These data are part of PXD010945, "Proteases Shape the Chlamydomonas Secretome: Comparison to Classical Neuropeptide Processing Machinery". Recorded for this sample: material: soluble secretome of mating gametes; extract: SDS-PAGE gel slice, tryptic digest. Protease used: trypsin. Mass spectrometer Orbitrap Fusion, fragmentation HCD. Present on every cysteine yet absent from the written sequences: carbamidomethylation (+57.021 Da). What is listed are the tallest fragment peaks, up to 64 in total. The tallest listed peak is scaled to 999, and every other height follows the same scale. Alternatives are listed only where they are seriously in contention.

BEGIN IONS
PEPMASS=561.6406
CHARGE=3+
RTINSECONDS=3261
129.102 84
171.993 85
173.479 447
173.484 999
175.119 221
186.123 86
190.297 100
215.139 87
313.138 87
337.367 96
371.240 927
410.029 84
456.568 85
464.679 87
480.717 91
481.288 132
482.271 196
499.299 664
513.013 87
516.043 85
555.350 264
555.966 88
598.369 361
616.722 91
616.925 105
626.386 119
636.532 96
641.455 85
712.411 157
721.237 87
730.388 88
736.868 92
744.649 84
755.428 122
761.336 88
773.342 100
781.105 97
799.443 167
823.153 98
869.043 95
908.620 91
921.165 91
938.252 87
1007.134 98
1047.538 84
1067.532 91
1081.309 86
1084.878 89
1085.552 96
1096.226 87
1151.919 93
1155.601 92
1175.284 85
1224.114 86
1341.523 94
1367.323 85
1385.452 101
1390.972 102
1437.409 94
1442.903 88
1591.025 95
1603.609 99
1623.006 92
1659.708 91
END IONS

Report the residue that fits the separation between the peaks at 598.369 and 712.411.
The two peaks differ by 114.042; this matches asparagine (N), residue mass 114.043.

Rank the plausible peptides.
* AKEILAEESNVQPVR [0.99]

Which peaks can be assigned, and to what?
y1 = 175.119, y3(2+) = 186.123, y3 = 371.240, y4-H2O = 481.288, y4-NH3 = 482.271, y4 = 499.299, b5 = 555.350, prec-NH3(3+) = 555.966, y5 = 598.369, b6 = 626.386, y6 = 712.411, b7 = 755.428, y7 = 799.443, b10-H2O = 1067.532, b10 = 1085.552

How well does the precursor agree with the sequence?
The theoretical m/z is 561.6406, which gives an error of 0.0 ppm.